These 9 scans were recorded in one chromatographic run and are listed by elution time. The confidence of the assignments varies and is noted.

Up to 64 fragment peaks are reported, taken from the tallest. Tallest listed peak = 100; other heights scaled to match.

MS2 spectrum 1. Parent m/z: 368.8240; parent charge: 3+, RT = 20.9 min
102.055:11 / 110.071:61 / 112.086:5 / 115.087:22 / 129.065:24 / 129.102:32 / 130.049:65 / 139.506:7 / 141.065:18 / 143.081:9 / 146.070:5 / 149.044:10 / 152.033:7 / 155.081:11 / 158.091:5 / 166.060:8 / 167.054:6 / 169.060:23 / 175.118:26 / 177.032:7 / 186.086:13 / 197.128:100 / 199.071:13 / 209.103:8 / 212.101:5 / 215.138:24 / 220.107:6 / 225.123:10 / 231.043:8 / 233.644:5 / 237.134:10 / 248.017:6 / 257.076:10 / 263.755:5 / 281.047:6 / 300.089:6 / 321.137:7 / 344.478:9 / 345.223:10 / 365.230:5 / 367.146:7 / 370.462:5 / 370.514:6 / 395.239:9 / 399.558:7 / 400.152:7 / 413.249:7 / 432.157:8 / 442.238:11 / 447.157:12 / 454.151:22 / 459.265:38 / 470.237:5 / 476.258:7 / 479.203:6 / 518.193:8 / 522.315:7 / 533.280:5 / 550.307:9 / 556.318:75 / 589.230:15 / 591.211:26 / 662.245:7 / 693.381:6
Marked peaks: no ion series assigned
Rank 1: not identified

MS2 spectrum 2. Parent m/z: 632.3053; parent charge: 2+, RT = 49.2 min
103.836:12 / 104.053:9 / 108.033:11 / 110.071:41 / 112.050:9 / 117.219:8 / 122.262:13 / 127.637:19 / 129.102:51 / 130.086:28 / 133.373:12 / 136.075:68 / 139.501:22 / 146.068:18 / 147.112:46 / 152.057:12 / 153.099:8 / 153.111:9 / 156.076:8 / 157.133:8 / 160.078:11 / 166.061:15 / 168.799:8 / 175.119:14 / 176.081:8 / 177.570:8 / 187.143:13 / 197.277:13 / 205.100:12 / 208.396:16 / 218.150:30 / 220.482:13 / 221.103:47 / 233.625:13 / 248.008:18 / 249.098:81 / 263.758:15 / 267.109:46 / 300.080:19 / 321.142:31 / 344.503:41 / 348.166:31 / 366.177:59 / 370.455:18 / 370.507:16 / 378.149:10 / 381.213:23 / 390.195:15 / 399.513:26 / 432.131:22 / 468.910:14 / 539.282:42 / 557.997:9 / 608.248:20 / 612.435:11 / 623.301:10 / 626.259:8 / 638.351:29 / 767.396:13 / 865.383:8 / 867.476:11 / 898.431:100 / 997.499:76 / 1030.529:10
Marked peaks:
  898.431 y(8)
  249.098 b(2)-H2O
  997.499 y(9)
  136.075 immonium Y
  366.177 b(3)
  129.102 y(1)-H2O
  267.109 b(2)
  147.112 y(1)
  539.282 y(5)
  110.071 immonium H
  348.166 b(3)-H2O
  218.150 y(2)
  638.351 y(6)
  130.086 y(1)-NH3
  381.213 y(3)
  608.248 b(5)-H2O
  767.396 y(7)
  623.301 prec-H2O++
  104.053 immonium M
  626.259 b(5)
  865.383 b(8)-H2O
Rank 1: EHVMEVGTYAK [0.99]

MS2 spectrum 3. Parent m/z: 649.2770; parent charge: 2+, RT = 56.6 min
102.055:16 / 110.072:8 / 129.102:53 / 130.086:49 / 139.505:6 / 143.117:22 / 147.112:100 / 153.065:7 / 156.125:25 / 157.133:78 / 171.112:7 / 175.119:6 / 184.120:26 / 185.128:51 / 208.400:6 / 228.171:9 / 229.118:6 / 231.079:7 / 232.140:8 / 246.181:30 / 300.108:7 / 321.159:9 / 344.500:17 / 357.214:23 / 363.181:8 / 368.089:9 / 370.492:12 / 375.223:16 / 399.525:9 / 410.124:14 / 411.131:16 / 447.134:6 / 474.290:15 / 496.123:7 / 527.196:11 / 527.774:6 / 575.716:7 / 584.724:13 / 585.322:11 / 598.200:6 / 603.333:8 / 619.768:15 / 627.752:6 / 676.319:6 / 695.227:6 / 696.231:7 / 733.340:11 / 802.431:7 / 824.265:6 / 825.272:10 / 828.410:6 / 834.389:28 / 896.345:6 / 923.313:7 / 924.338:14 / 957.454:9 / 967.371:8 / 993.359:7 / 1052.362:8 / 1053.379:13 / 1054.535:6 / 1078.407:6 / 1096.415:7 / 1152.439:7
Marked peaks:
  147.112 y(1)
  157.133 a(2)
  129.102 y(1)-H2O
  185.128 b(2)
  130.086 y(1)-NH3
  246.181 y(2)
  357.214 y(3)-H2O
  102.055 immonium E
  375.223 y(3)
  474.290 y(4)
  585.322 y(5)-H2O
  228.171 y(2)-H2O
  1052.362 b(10)
  603.333 y(5)
  802.431 y(8)
  496.123 b(4)
  824.265 b(8)
  695.227 b(7)
  229.118 internal EV
Rank 1: ALEEAGAEVEVK plus an iron(III) ion in place of three protons (+52.911 Da), site not determined [0.90]

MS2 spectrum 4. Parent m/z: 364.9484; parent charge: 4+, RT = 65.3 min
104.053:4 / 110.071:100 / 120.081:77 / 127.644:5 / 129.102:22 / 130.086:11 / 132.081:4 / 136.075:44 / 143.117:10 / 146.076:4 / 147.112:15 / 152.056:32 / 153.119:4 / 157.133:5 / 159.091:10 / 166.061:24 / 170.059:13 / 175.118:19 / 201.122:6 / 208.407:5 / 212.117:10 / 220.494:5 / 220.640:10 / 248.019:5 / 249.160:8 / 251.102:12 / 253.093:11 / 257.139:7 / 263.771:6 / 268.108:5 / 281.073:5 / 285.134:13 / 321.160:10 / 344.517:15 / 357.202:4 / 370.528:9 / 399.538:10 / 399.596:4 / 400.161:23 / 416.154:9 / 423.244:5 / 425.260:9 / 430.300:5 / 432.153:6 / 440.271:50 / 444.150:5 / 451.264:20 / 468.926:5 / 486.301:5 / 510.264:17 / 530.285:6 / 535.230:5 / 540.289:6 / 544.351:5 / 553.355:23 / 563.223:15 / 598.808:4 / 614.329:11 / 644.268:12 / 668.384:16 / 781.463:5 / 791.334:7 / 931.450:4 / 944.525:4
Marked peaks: no ion series assigned
Rank 1: no confident match

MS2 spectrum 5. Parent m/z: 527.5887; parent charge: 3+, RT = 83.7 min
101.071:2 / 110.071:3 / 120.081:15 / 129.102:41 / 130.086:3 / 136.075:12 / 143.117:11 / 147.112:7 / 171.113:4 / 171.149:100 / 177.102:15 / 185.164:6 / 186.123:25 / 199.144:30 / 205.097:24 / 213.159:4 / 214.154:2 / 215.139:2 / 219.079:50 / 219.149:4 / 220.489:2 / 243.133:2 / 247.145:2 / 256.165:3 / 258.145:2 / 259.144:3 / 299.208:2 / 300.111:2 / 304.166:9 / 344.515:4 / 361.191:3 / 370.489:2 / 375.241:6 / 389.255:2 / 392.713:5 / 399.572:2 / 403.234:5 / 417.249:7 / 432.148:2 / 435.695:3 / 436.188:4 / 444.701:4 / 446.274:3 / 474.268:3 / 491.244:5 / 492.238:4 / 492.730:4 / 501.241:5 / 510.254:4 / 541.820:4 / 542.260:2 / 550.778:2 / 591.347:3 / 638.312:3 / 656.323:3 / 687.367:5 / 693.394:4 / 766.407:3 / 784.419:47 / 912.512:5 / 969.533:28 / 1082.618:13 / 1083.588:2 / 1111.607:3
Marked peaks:
  219.079 y(2)
  136.075 immonium Y
  501.241 b(9)++
  444.701 b(8)++
  492.730 b(9)-NH3++
  436.188 b(8)-NH3++
  492.238 b(9)-H2O++
  110.071 immonium H
  435.695 b(8)-H2O++
  550.778 b(10)++
  542.260 b(10)-NH3++
  214.154 a(2)
  101.071 a(1)
Rank 1: QLAHDGHELVYVPC [0.30]

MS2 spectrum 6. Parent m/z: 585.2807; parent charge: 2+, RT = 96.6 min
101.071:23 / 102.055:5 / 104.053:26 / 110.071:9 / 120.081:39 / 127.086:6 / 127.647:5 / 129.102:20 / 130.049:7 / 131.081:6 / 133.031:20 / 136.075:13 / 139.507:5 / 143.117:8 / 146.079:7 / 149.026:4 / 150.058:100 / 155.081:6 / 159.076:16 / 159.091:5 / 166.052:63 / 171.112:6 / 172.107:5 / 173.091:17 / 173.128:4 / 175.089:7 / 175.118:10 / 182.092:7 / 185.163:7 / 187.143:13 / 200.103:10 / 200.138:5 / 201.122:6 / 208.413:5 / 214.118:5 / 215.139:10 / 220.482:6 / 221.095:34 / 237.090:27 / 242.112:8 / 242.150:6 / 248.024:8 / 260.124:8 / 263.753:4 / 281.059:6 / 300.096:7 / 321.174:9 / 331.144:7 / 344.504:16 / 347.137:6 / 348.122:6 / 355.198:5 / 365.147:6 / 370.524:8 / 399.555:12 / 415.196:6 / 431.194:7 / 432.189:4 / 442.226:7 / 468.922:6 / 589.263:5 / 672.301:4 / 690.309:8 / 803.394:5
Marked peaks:
  150.058 y(1)
  221.095 y(2)
  104.053 immonium M
  101.071 immonium Q
  159.076 b(2)
  242.112 b(3)-H2O
  690.309 b(7)-H2O
  260.124 b(3)
  442.226 b(5)-H2O
  331.144 y(3)-H2O
  131.081 a(2)
  355.198 b(4)-H2O
  803.394 b(8)-H2O
  589.263 b(6)-H2O
Rank 1: TGTLSM(+15.99)TIQAM [0.60]; or TGTLSMTIQAM(+15.99) [0.10]

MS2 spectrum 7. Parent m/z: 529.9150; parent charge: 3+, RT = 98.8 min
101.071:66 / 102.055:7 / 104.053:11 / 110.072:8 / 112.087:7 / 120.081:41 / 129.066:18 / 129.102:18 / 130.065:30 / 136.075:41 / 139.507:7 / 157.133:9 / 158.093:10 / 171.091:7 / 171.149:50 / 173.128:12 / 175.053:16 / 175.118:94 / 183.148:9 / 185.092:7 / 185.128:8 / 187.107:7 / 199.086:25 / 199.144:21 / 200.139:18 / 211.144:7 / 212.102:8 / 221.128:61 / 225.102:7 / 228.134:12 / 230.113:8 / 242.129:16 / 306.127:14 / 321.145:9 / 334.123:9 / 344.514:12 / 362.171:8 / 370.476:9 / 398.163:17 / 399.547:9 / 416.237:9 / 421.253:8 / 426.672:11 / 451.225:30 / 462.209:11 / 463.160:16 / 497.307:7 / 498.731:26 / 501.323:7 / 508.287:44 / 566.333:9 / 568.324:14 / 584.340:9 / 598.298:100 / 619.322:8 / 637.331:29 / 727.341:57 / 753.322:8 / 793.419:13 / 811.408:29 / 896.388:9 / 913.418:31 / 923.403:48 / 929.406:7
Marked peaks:
  175.118 y(1)
  101.071 a(2)
  508.287 y(4)
  136.075 immonium Y
  637.331 y(5)
  129.066 b(2)
  793.419 y(7)
  158.093 y(1)-NH3
  619.322 y(5)-H2O
  212.102 b(3)-H2O
  230.113 b(3)
  102.055 immonium E
  112.087 immonium R-NH3
Rank 1: GATVELADGVEGYLR, carrying a calcium ion in place of two protons (+37.947 Da) at an undetermined site [0.40]

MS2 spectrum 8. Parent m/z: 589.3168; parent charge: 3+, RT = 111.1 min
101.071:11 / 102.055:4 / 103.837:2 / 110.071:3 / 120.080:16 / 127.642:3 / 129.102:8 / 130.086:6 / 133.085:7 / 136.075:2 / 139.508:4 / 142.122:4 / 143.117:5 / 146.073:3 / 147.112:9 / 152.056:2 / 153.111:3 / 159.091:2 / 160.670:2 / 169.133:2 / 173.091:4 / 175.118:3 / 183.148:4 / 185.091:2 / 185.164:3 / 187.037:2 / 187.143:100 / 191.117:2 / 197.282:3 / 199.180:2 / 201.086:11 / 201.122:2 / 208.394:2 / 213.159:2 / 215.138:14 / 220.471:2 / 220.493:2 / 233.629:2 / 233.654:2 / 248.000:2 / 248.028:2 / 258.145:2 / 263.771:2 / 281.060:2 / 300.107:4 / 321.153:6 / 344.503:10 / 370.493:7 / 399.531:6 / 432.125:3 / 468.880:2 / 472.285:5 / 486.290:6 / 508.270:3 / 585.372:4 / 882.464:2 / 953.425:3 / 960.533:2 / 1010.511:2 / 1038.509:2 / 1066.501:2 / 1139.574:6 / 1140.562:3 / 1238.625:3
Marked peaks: no ion series assigned
Rank 1: unassigned

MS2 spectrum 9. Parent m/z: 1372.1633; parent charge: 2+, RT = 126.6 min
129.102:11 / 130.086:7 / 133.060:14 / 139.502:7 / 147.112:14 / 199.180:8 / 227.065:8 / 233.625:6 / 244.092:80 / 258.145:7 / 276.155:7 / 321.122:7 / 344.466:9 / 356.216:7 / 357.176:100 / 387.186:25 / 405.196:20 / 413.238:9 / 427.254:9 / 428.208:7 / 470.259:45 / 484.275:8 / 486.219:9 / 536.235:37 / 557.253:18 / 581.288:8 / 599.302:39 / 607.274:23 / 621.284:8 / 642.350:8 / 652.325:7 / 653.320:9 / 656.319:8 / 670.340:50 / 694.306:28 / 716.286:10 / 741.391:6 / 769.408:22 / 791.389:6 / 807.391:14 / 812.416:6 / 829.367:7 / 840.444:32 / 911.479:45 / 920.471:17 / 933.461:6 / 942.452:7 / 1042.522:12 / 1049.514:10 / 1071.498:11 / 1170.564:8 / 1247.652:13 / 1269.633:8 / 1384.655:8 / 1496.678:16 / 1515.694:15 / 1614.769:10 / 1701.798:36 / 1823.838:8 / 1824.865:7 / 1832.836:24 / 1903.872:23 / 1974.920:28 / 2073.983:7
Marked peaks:
  357.176 b(3)
  244.092 b(2)
  670.340 b(6)
  470.259 b(4)
  911.479 b(9)
  599.302 b(5)
  536.235 y(4)
  1701.798 y(15)
  840.444 b(8)
  1974.920 y(18)
  694.306 y(6)
  387.186 y(3)-H2O
  1832.836 y(16)
  1903.872 y(17)
  607.274 y(5)
  769.408 b(7)
  405.196 y(3)
  920.471 y(8)
  1496.678 b(14)
  1515.694 y(13)
  807.391 y(7)
  147.112 y(1)
  1247.652 y(11)
  1042.522 b(10)
  129.102 y(1)-H2O
  1614.769 y(14)
  1049.514 y(9)
  427.254 internal IIEA
  413.238 internal IEAV
  1823.838 b(17)
  484.275 internal QIIE
  581.288 b(5)-H2O
  1384.655 y(12)
  227.065 b(2)-NH3
  258.145 y(2)-H2O
  652.325 b(6)-H2O
  2073.983 y(19)
  356.216 internal IIE
  130.086 y(1)-NH3
  276.155 y(2)
Rank 1: DQIIEAVAAMSVMDVVELISAMEEK, carrying a sodium ion in place of a proton (+21.982 Da) at an undetermined site [0.90]

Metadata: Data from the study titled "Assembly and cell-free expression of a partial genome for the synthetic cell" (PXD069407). A multicistronic plasmid carrying several genes relevant to a synthetic cell, forming a partial minimal genome, was expressed in the recombinant PURE cell-free system. Conditions of this sample: material: cell-free expression reaction (PURE system); time: 16 h at 37 °C; extract: tryptic digest. The peptides result from digestion with trypsin. Note that the instrument was Q Exactive.